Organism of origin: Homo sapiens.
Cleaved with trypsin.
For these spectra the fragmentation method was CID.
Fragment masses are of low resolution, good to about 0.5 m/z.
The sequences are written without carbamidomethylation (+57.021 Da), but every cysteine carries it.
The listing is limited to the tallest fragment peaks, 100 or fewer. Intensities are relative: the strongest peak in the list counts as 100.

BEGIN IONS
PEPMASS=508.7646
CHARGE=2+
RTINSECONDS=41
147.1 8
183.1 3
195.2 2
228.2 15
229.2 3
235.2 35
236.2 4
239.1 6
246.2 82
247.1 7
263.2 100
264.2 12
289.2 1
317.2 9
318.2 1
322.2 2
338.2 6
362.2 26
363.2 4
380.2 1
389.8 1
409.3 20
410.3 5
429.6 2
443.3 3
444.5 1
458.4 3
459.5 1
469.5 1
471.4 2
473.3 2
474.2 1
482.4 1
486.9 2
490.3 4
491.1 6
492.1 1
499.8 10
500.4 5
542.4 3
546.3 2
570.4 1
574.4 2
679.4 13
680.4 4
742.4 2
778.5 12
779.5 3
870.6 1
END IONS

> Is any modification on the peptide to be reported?
No modification to report.

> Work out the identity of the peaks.
443.3 → y3+ +HMR
542.4 → y4+ +V
679.4 → y5+ +H
778.5 → y6+ +V
458.4 → y7++ +H
239.1 → b2+ +TH
338.2 → b3+ +V
546.3 → a5+
499.8 → prec-H2O++
444.5 → y3+ 13C
680.4 → y5+ 13C
779.5 → y6+ 13C

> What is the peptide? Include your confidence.
THVHVHMR (very high, 98%)

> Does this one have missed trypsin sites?
It has none.

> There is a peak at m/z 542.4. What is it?
m/z 542.4 is identified as y4+, representing the last 4 residues (VHMR), charge 1+.

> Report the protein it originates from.
Vitamin K-dependent protein Z (PROZ, P22891), residues 245 to 252.

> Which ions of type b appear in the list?
b2 and b3.